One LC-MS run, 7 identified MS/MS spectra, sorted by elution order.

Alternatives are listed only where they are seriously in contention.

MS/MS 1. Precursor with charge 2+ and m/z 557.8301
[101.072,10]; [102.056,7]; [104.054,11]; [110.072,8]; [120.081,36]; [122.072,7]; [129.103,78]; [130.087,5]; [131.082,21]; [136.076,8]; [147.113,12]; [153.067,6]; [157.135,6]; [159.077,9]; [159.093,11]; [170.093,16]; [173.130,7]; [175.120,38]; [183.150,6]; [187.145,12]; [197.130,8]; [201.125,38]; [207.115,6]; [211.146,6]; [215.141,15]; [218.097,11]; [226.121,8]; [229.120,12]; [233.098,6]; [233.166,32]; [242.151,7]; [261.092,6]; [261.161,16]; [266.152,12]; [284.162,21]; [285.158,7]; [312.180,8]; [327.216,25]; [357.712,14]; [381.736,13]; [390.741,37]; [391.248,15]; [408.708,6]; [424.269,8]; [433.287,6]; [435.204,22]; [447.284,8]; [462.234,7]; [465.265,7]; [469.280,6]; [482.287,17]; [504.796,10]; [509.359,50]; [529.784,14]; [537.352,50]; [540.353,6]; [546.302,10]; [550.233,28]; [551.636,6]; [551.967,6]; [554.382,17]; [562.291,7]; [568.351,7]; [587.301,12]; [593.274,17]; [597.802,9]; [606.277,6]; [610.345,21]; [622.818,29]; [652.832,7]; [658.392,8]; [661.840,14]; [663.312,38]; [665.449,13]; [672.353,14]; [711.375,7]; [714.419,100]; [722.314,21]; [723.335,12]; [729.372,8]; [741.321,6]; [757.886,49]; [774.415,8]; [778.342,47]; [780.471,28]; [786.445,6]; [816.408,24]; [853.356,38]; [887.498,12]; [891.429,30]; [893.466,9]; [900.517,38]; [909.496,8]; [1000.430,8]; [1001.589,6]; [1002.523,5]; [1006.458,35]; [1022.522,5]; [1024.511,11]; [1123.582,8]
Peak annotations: {"imm. E": 102.056, "y1": 175.120, "a2": 187.145, "b2-18": 197.130, "b2": 215.141, "b3-18": 284.162, "y6(2+)": 357.712, "y6": 714.419, "y8": 900.517}
Candidate: LTSVPLLSER
Assignment confidence: 85%
Further peaks fit a co-eluting peptide: RLGPIKDLDLDMER (3+, m/z 557.64): b3 327.216, b4 424.269, y3 435.204, b5 537.352, y4 550.233, y5 663.312, b6 665.449, y6 778.342, b7 780.471, y7 891.429, y8 1006.458

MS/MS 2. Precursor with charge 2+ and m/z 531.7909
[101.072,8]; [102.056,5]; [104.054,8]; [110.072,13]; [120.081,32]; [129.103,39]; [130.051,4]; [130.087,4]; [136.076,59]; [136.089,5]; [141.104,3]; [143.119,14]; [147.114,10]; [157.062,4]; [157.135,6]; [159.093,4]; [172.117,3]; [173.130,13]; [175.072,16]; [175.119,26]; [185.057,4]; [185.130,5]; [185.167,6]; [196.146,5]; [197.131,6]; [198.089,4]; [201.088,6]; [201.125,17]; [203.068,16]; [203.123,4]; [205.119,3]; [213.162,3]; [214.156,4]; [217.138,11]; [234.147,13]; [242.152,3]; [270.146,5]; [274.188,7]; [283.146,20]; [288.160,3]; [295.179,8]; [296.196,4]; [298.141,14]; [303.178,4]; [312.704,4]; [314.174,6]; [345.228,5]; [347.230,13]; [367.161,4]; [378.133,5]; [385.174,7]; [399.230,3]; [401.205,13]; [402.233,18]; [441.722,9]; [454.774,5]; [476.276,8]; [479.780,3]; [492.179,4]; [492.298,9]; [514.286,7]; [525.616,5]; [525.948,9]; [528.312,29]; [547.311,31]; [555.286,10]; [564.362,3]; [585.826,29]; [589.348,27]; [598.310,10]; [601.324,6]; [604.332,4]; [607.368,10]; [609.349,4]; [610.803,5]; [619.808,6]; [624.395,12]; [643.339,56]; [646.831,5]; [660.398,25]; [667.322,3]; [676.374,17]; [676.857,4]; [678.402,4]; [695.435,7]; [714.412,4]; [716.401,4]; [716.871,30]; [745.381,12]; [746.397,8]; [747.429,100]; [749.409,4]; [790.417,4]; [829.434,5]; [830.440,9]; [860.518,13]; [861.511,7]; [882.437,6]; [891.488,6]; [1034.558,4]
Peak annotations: {"imm. E": 102.056, "y1-18": 129.103, "y1-17": 130.087, "y1": 147.114, "a2": 175.072, "b2-18": 185.057, "b2": 203.068, "y2": 234.147, "a3": 288.160, "b3-18": 298.141, "int. LAE": 314.174, "y3": 347.230, "b4-18": 385.174, "int. SLAE": 401.205, "y4": 476.276, "y5": 547.311, "y6": 660.398, "y7": 747.429, "b8": 829.434, "y8": 860.518}
Candidate: DSISLAELSK
Assignment confidence: 99%

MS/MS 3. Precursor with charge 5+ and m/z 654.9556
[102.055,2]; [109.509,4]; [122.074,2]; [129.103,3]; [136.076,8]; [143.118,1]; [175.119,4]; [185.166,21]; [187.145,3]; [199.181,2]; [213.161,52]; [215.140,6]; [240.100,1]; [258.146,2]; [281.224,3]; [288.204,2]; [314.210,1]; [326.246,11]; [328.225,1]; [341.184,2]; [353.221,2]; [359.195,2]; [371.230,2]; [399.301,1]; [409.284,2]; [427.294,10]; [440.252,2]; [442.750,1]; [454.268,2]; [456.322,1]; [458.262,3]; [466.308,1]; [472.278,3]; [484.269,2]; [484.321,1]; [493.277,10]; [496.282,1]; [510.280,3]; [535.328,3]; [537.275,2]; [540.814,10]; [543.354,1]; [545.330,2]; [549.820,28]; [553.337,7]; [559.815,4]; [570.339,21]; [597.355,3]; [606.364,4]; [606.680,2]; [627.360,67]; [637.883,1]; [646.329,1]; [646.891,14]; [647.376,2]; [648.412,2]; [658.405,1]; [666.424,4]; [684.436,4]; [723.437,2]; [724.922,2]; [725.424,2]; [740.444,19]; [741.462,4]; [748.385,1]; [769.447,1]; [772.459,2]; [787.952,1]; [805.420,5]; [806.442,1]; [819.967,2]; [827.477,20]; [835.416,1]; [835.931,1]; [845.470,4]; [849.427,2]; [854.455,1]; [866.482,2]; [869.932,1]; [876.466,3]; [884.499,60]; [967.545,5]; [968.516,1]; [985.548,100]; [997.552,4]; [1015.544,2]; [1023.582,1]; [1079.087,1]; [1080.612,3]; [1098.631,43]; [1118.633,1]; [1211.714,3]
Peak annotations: {"imm. E": 102.055, "y1-18": 129.103, "imm. Y": 136.076, "y2-18": 258.146, "b11(2+)": 510.280, "y5": 545.330, "b12(2+)": 559.815, "y6": 658.405, "y7": 772.459, "b17(2+)": 819.967, "b9": 849.427, "b20(2+)": 997.552, "y9": 1015.544, "b21(2+)": 1079.087, "b12": 1118.633}
Candidate: ALKMHGGGPAVVPGRPIPEEYVNENLGLVEK
Assignment confidence: 90%
Further peaks fit a co-eluting peptide: VLITGSLGPNALR (2+, m/z 655.90): y1 175.119, b2 213.161, y2 288.204, b3 326.246, b4 427.294, y5 570.339, y6 627.360, b7 684.436, y7 740.444, y8 827.477, y9 884.499, y10 985.548, b11 1023.582, y11 1098.631, y12 1211.714

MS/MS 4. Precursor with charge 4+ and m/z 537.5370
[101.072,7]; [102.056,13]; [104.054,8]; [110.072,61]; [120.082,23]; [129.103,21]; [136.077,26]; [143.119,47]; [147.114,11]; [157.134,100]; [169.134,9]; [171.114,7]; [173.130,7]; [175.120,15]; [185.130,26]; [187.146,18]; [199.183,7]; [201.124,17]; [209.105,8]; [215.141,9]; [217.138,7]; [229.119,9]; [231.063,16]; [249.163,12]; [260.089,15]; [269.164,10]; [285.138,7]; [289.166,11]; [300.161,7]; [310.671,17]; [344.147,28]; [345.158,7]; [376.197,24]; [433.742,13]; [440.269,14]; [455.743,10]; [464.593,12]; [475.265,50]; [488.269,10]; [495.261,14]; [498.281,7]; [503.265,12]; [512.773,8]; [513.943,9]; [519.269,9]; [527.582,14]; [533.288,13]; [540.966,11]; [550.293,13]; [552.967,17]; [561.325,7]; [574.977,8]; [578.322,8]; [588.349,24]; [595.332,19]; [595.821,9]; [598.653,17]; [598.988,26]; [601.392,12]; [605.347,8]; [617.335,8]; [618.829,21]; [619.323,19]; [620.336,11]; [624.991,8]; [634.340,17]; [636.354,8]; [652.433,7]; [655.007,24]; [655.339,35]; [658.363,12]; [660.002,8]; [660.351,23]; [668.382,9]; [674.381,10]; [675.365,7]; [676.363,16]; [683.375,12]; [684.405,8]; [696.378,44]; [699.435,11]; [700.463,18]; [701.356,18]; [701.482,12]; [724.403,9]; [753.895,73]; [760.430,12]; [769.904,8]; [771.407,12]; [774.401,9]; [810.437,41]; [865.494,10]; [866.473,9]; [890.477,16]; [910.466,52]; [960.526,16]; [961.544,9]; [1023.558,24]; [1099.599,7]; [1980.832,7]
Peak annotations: {"imm. M": 104.054, "a2": 157.134, "y1": 175.120, "b2": 185.130, "b3": 300.161, "y5(2+)": 310.671, "int. IDD": 344.147, "y13(3+)": 464.593, "y16(3+)": 578.322, "y5": 620.336, "y18(3+)": 655.007, "y18(3+)+i": 655.339, "y13(2+)": 696.378, "y14(2+)": 753.895, "y15(2+)": 810.437}
Candidate: AIDDLIDGGKLTVTDMGTRR
Assignment confidence: 90%

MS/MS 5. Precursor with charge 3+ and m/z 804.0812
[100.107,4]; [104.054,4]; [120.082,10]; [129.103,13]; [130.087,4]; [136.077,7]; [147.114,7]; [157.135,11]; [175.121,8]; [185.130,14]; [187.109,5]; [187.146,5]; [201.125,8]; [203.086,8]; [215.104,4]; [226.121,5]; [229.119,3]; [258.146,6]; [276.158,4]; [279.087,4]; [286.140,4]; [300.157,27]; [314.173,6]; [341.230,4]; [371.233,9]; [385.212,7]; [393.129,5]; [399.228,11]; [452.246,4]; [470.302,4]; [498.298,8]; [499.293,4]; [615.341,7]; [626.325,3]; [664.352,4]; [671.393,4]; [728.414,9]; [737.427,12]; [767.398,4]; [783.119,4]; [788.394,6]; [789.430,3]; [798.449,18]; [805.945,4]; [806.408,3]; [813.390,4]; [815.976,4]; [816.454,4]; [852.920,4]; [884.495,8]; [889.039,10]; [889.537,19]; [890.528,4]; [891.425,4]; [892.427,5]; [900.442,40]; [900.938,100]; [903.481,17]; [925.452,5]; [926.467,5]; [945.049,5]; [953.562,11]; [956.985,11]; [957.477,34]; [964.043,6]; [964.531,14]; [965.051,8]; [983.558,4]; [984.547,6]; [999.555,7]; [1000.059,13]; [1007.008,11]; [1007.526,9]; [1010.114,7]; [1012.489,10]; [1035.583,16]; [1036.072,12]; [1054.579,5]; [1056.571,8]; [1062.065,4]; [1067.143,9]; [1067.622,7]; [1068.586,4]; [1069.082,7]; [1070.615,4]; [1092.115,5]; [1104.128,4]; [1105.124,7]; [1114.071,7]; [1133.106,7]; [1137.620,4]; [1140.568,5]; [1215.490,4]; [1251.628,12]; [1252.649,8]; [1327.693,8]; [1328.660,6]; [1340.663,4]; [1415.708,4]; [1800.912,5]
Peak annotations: {"imm. F": 120.082, "a2": 157.135, "y1": 175.121, "b2": 185.130, "int. PGA": 226.121, "b3": 300.157, "int. DVV": 314.173, "a4": 371.233, "int. ADVV": 385.212, "b4": 399.228, "a5": 470.302, "b5": 498.298, "y17-18(2+)": 891.425, "y17(2+)": 900.442, "y8": 925.452, "y18(2+)": 956.985, "y9": 1012.489, "b11": 1070.615, "y10": 1140.568, "y11-18": 1251.628, "y12": 1340.663}
Candidate: LADVVLPGASFAEKSGTFTNTER
Assignment confidence: 90%

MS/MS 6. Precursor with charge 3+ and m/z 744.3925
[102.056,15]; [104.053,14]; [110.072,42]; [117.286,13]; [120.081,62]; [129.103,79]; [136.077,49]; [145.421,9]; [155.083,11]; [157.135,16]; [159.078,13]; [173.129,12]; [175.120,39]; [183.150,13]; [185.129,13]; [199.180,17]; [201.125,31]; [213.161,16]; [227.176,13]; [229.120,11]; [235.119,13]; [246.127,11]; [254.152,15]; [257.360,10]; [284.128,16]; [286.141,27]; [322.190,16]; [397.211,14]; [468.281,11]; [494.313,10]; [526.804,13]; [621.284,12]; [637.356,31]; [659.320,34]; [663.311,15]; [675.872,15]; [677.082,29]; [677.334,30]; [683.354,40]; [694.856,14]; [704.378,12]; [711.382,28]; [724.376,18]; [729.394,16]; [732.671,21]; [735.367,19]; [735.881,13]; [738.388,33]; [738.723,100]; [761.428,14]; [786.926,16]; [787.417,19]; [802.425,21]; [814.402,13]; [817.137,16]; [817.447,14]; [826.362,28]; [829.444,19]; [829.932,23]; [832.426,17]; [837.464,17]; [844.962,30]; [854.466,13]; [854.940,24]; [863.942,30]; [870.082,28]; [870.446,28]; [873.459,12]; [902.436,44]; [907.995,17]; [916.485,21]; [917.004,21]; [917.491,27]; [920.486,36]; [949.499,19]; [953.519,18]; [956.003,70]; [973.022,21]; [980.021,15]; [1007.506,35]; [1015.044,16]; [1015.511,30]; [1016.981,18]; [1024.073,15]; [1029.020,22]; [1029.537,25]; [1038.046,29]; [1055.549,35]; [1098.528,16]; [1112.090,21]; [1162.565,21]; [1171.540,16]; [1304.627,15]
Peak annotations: {"imm. E": 102.056, "imm. M": 104.053, "imm. F": 120.081, "y1": 175.120, "y9-17(2+)": 526.804, "y11(2+)": 637.356, "b5": 659.320, "b13(2+)": 724.376, "precursor-18(3+)": 738.388, "precursor-17(3+)": 738.723, "y14(2+)": 786.926, "b14(2+)": 802.425, "y16(2+)": 907.995, "y8-17": 953.519, "b18(2+)": 1029.020, "y18-17(2+)": 1029.537, "y18(2+)": 1038.046, "b10": 1162.565}
Candidate: RMEIEGLEGFVSVRPENLR
Assignment confidence: 90%

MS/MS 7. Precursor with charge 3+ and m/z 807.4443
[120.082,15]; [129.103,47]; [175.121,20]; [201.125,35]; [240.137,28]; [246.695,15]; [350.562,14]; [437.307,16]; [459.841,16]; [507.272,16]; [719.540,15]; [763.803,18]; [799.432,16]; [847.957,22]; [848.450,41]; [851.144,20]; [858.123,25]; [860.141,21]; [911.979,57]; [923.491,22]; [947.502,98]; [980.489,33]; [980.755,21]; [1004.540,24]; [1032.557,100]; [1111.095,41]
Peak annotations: {"imm. F": 120.082, "y1": 175.121, "b2": 201.125, "b3-18": 240.137, "y5": 507.272, "y15(2+)": 847.957, "y16(2+)": 911.979, "y17(2+)": 947.502, "y19(2+)": 1032.557}
Candidate: VTGVGLAQDIVEVFLRTDFAGGR
Assignment confidence: 90%

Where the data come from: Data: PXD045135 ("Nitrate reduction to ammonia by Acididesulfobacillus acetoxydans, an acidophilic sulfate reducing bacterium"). The sample was prepared from Acididesulfobacillus acetoxydans. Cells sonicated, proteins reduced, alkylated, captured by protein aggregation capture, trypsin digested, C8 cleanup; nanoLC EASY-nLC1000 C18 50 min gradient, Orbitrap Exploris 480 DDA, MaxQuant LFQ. Experimental condition: strain: DSM 29876; material: cells; medium: anoxic basal medium with glycerol and yeast extract; time: mid-exponential phase; treatment: nitrate as electron acceptor (20 mM nitrate). Protease for the digest: trypsin. Tandem mass spectra were obtained on Orbitrap Exploris 480 by means of HCD fragmentation.